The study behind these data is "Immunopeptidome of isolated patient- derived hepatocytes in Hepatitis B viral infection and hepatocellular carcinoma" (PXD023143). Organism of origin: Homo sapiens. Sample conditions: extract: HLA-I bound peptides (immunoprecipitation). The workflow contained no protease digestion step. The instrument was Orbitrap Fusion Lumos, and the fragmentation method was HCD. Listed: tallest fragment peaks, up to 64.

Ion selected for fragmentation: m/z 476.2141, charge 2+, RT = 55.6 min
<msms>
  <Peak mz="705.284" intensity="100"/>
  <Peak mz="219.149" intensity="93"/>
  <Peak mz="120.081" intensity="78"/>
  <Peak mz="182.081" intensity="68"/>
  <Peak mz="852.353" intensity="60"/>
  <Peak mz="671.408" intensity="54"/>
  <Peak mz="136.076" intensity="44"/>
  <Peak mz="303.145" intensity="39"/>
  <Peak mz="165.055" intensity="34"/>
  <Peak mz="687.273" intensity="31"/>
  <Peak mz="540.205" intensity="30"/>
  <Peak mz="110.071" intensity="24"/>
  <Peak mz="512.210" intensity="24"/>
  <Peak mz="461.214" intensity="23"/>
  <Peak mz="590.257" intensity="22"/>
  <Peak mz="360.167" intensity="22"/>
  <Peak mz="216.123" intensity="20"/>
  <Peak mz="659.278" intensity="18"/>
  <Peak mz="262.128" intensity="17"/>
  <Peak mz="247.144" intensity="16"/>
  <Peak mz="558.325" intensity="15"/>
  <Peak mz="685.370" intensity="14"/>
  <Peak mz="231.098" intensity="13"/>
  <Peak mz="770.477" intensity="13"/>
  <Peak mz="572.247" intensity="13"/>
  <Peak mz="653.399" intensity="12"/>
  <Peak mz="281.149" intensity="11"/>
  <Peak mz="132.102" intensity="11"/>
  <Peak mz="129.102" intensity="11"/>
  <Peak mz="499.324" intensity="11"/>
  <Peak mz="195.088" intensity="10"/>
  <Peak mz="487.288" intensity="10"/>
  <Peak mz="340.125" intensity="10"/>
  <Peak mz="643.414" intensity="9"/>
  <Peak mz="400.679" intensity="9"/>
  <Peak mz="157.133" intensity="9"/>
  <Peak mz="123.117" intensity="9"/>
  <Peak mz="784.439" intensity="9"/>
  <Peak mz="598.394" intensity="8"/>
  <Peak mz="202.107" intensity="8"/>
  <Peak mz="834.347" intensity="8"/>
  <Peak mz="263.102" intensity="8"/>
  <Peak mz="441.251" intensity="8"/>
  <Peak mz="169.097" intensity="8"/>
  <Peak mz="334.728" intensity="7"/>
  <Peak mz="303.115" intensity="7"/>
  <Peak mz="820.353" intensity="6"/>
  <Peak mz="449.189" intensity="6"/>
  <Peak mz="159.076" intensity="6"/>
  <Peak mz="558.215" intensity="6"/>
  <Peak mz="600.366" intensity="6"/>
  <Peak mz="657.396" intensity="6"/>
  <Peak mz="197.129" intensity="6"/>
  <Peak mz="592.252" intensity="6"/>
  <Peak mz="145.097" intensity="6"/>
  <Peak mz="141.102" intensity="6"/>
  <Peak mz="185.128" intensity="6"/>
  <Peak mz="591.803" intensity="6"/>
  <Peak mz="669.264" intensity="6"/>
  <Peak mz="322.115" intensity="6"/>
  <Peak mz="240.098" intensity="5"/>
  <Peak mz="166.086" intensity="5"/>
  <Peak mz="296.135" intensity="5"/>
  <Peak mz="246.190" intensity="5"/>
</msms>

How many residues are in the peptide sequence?
8 residues.

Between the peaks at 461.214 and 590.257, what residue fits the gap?
For a gap of 129.043, the match is glutamate (E), with residue mass 129.043.

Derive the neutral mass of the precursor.
M = (m/z − 1.00728) × 2 = 950.414 Da.

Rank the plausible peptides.
VFDETGHF
Chance of being right: 99%

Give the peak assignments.
m/z 110.07: Imm-H
m/z 120.08: Imm-F
m/z 159.08: internal-TG
m/z 166.09: y1
m/z 195.09: internal-GH
m/z 219.15: a2
m/z 231.10: internal-ET
m/z 247.14: b2
m/z 263.10: internal-FD
m/z 296.14: internal-TGH
m/z 303.15: y2
m/z 360.17: y3
m/z 461.21: y4
m/z 572.25: y5-H2O
m/z 590.26: y5
m/z 687.27: y6-H2O
m/z 705.28: y6
m/z 834.35: y7-H2O
m/z 852.35: y7